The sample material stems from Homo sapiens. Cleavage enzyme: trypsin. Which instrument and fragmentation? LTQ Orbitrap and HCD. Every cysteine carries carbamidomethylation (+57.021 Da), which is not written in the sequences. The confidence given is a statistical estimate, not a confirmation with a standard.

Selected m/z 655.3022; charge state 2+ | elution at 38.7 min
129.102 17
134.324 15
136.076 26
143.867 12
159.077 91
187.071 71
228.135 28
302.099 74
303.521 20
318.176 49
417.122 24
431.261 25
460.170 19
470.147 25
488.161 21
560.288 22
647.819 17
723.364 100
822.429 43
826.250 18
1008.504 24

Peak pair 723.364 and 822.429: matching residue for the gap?
Between the peaks lies a gap of 99.065, matching valine (V), for which the residue mass is 99.068.

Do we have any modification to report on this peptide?
The answer is no.

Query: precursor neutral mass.
1308.590 Da, obtained as 2 × (m/z − 1.00728).

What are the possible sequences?
DADDAVYELNGK
Reliability: 0.99
Other candidates: none in contention

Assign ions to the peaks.
* 129.102 = y1-H2O
* 136.076 = immonium Y
* 159.077 = a2
* 187.071 = b2
* 228.135 = internal LN
* 302.099 = b3
* 318.176 = y3
* 417.122 = b4
* 431.261 = y4
* 470.147 = b5-H2O
* 488.161 = b5
* 723.364 = y6
* 822.429 = y7
* 1008.504 = y9

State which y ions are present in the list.
y3, y4, y6, y7 and y9.

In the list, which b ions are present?
b2, b3, b4 and b5.

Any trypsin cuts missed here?
None present.